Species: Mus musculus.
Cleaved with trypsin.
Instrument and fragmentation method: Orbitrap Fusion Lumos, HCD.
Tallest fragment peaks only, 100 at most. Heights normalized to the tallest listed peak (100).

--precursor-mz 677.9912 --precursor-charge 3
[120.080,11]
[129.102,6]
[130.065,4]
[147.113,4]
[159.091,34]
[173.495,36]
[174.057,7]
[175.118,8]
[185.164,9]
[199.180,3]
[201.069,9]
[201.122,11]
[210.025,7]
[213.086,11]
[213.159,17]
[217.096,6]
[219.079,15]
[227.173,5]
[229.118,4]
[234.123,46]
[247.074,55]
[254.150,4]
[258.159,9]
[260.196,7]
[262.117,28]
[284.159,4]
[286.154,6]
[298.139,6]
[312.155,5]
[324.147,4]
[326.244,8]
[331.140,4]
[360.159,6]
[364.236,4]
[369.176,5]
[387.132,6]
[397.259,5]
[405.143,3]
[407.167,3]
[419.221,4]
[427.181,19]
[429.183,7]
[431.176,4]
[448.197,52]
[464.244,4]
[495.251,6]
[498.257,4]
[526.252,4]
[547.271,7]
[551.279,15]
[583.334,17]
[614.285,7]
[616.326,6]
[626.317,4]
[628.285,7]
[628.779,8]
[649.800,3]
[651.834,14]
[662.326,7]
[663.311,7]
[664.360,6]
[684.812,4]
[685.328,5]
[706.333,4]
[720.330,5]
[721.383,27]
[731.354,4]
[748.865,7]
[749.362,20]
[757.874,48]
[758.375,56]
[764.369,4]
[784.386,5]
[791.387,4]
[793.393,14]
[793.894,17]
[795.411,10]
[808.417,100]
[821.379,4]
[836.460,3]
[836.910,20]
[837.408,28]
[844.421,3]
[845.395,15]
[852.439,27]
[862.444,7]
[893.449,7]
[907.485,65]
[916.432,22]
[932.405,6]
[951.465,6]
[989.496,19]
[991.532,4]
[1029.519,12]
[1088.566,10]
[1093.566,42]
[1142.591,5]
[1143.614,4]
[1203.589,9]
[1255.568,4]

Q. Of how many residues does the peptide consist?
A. 18 residues.

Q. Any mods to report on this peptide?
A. No, none to report.

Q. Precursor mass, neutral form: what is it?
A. 2030.952 Da, found by subtracting 1.00728 from the m/z and multiplying the difference by 3.

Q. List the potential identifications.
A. MDISAPDVDVHGPDWHLK, 99%

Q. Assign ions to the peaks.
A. {"y13^2 iso1": 758.375, "b2": 247.074, "y13^2": 757.874, "imm. W": 159.091, "y15^2 iso1": 837.408, "y7": 852.439, "y15^2": 836.910, "y13-NH3^2": 749.362, "int(PDVD)": 427.181, "y8": 989.496, "y14^2 iso1": 793.894, "y4": 583.334, "a2": 219.079, "y11^2": 651.834, "y14^2": 793.393, "y9": 1088.566, "y6": 795.411, "y10": 1203.589, "y16^2": 893.449, "b4-H2O": 429.183, "y2": 260.196, "int(PDVDVH)": 663.311, "y13-H2O^2": 748.865, "y8^2": 495.251, "b3": 360.159, "y1-H2O": 129.102, "y14-H2O^2": 784.386, "int(PDV)": 312.155, "y3": 397.259, "int(PDVDV)": 526.252, "y1": 147.113, "int(HGPD)": 407.167}

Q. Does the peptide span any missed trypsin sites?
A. Missed cleavages: none.

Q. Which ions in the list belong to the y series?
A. y1, y2, y3, y4, y6, y7, y8, y9, y10, y11, y13, y14, y15 and y16.

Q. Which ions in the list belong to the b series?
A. b2 and b3.

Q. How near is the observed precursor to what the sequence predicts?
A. Compared with the calculated m/z (677.9913), the error amounts to -0.1 ppm.